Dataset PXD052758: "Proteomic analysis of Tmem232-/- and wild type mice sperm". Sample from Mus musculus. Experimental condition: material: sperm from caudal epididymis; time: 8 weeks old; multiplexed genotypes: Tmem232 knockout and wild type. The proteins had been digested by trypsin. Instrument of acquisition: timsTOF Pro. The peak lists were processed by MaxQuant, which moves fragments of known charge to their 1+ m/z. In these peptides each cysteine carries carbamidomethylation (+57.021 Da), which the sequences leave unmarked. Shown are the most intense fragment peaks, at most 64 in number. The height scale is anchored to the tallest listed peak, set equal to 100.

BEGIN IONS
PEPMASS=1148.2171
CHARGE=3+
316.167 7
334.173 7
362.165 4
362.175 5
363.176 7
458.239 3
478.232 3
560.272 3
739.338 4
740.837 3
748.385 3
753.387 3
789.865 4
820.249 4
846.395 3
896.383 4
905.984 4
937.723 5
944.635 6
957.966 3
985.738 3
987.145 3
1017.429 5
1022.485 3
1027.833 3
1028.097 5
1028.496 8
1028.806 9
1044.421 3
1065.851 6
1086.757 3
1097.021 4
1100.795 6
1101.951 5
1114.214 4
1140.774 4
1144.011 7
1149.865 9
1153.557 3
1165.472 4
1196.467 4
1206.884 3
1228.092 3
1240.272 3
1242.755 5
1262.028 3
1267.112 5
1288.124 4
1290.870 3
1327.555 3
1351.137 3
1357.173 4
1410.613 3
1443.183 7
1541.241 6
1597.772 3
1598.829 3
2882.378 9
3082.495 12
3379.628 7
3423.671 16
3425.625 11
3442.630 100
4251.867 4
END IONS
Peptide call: M[Oxidation]TIPTPGQDQDAHSTTLQPVGLELTETSDSTR [about even, 60%]
Peak labels: [(478.232, "y4"), (896.383, "y8"), (1541.241, "y29++"), (1597.772, "y30++"), (362.175, "b3"), (560.272, "b5"), (334.173, "a3"), (3442.630, "parent")]